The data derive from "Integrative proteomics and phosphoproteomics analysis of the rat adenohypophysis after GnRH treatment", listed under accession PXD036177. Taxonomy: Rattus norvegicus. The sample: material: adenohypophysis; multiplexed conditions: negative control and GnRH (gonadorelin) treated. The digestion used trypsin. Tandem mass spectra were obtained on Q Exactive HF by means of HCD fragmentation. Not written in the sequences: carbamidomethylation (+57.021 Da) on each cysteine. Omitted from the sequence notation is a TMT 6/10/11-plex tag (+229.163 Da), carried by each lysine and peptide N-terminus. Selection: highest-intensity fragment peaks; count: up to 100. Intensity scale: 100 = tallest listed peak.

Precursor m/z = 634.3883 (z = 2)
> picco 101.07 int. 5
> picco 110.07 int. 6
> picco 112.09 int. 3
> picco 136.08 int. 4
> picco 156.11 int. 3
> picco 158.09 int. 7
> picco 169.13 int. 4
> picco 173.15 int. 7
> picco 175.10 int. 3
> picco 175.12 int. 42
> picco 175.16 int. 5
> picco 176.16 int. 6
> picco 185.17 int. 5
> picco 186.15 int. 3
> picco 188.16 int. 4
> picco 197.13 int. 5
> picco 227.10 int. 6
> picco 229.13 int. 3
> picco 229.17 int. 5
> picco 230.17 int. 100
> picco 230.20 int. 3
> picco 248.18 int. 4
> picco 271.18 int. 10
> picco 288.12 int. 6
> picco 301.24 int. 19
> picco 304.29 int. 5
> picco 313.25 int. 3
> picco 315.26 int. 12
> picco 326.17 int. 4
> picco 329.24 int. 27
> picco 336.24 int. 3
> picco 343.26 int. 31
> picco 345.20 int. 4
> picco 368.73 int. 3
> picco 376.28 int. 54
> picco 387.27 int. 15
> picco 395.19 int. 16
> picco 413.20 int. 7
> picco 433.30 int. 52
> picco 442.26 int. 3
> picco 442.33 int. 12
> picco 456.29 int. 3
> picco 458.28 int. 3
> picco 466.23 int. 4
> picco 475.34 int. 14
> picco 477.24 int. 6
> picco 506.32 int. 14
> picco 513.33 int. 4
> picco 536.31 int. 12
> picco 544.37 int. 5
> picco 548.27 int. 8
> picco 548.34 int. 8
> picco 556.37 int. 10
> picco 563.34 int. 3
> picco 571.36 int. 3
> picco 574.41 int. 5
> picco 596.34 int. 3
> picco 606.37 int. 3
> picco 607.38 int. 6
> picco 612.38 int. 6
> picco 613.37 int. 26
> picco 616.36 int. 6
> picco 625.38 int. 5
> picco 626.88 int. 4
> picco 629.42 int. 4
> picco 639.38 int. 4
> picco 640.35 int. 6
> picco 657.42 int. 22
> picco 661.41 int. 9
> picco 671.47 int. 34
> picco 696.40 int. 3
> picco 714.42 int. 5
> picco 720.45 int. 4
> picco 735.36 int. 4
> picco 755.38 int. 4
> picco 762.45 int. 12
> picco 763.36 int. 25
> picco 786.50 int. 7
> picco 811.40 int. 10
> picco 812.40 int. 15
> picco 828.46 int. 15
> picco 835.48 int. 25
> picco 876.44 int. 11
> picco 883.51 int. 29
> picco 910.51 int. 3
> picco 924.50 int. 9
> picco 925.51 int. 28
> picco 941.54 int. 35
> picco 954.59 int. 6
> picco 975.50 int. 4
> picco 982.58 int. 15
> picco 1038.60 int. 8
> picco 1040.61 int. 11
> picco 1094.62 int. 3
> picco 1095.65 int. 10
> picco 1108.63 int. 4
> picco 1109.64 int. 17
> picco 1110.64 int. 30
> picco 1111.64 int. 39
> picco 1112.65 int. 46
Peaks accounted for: 376.28: y1, 433.30: y2, 661.41: y4, 762.45: y5, 925.51: y6, 343.26: b1, 506.32: b2, 607.38: b3, 720.45: b4, 835.48: b5, 315.26: a1, 625.38: precursor-H2O++, 136.08: Imm-Y, 230.17: tag ion
ID: LYTLDGK
Estimated probability: 99%
Modifications: only the fixed ones
Chemical formula: C53[13C]8H100N10[15N]2O16
Theoretical neutral mass: 1266.7589 Da
Explained intensity: 30%
Bond coverage: 6 of 6
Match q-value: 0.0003
Residues the ladder does not order: none